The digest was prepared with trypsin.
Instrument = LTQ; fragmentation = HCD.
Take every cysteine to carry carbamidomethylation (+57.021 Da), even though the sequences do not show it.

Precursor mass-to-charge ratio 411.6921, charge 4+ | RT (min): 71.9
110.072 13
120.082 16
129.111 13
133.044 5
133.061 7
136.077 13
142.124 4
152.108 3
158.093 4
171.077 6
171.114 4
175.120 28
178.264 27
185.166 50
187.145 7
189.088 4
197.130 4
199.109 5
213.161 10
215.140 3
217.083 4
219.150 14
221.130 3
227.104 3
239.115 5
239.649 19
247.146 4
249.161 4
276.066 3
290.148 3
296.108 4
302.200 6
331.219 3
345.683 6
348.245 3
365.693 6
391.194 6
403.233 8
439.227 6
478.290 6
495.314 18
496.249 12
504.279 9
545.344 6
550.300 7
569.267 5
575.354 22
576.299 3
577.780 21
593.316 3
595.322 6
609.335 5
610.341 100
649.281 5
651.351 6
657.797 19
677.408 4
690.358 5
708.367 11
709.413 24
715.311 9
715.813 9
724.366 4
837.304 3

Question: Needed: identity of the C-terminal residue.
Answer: Arginine, written R.

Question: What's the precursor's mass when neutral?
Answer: That works out to 1642.739 Da: (m/z − 1.00728) × 4.

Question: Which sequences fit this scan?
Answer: LTDCYNFHDFRR [firm, 99%]

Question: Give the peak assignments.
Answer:
immonium H 110.072
immonium F 120.082
immonium C(cam) 133.044
immonium Y 136.077
y1-17 158.093
y1 175.120
a2 187.145
b2-18 197.130
b2 215.140
y3^2 239.649
y2 331.219
y5^2 365.693
y6^2 439.227
y3 478.290
y7^2 496.249
y8-17^2 569.267
y8^2 577.780
y4 593.316
y9-17^2 649.281
y9^2 657.797
y10^2 715.311
y10^2 13C 715.813

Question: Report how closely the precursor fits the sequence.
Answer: The error is +5.0 ppm, given a calculated m/z of 411.6900.

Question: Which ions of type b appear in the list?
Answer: b2.

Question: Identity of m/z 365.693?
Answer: At m/z 365.693: y5^2, corresponding to the last 5 residues (HDFRR), charge 2+.